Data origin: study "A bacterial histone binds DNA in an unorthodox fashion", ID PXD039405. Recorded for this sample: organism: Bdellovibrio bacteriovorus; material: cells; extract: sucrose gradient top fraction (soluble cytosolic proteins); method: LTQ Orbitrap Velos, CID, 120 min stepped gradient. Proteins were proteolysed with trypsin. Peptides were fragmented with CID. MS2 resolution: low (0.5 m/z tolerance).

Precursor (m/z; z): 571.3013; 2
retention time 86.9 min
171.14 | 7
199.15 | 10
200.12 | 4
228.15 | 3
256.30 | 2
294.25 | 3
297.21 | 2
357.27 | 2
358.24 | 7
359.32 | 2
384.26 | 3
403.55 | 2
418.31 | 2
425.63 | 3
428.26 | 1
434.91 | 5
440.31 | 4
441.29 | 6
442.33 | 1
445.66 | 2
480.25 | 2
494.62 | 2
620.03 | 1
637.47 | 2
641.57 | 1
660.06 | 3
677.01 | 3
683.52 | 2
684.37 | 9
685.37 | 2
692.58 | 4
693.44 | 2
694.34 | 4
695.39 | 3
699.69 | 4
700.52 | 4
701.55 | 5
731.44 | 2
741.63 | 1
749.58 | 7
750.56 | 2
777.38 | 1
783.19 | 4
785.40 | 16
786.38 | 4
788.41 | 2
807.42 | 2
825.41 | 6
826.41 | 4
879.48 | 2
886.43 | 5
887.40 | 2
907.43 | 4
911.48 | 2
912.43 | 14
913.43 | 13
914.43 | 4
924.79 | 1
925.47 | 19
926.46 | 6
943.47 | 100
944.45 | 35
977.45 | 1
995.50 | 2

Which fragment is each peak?
294.25 y(2), 441.29 y(3), 684.37 y(5), 785.40 y(6), 886.43 y(7), 943.47 y(8), 199.15 b(2), 357.27 b(4), 995.50 b(9), 925.47 y(8)-H2O, 440.31 b(5)-H2O, 171.14 a(2), 228.15 a(3), 442.33 y(3) iso1, 685.37 y(5) iso1, 786.38 y(6) iso1, 887.40 y(7) iso1, 944.45 y(8) iso1

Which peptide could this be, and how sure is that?
VVGTTQDFFK
Estimated confidence: near certain, 99%

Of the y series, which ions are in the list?
y2, y3, y5, y6, y7 and y8.

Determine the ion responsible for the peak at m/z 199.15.
Ion: b(2). m/z: 199.15. Corresponds to the first 2 residues (VV), charge 1+.

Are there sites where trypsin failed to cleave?
No.

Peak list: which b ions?
b2, b4 and b9.